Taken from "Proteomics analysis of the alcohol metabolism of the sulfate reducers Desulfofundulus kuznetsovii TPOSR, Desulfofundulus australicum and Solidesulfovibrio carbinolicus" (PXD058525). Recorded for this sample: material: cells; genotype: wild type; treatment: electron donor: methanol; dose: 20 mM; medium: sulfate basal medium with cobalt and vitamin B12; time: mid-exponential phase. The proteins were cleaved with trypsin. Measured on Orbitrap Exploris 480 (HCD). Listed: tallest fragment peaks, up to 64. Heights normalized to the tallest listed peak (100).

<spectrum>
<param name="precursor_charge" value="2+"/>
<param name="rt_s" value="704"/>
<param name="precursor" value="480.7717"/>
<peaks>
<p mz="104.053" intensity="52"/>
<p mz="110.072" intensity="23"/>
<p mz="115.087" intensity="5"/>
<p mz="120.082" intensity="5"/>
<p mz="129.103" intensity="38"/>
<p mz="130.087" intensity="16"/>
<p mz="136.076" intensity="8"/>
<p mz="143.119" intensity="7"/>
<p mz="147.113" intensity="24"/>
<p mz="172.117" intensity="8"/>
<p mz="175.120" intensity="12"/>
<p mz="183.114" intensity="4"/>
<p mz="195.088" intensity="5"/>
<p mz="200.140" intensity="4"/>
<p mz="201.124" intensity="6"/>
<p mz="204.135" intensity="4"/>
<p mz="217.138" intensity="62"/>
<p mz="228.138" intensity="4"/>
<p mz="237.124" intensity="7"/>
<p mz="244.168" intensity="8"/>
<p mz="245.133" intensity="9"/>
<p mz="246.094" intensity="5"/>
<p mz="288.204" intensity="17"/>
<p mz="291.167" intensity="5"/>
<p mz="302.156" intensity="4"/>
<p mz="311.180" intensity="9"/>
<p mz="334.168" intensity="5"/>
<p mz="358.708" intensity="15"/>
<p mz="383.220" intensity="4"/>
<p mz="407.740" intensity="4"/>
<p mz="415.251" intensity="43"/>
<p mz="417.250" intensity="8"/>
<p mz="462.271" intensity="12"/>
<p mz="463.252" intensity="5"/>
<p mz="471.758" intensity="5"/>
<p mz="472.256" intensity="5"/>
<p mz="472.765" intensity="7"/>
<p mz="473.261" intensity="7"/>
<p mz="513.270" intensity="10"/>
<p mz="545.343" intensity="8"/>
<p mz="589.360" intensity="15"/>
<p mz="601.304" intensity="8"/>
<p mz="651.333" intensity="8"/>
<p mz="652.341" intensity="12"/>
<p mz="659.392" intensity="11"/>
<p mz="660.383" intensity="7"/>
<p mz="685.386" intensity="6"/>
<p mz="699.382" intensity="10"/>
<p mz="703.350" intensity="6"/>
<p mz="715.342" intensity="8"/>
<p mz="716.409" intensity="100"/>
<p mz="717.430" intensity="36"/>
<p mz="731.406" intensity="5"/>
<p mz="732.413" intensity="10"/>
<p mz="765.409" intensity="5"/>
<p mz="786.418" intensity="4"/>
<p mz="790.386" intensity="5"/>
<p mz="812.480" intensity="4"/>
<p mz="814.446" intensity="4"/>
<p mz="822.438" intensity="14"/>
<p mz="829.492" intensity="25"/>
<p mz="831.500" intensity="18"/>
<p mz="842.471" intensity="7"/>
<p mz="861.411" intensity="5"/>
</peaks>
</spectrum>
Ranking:
  MLGNKEIR	high
Chemical formula: C40H73N13O12S
Theoretical neutral mass: 959.5222 Da
Mass error: +6.9 ppm
Explained intensity: 47%
Cleavages seen: 7 of 7
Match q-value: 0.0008
Protein: DNA gyrase subunit B (gyrB, A0A4V0YQB4)
Protein positions: 463-470
Neutral mass: 959.529 Da
Peak labels: {"104.053": "imm(M)", "175.120": "y1", "217.138": "a2", "245.133": "b2", "288.204": "y2", "302.156": "b3", "358.708": "y6^2", "415.251": "y7^2", "417.250": "y3", "472.256": "p-17^2", "545.343": "y4", "659.392": "y5", "699.382": "y6-17", "716.409": "y6", "786.418": "b7", "829.492": "y7"}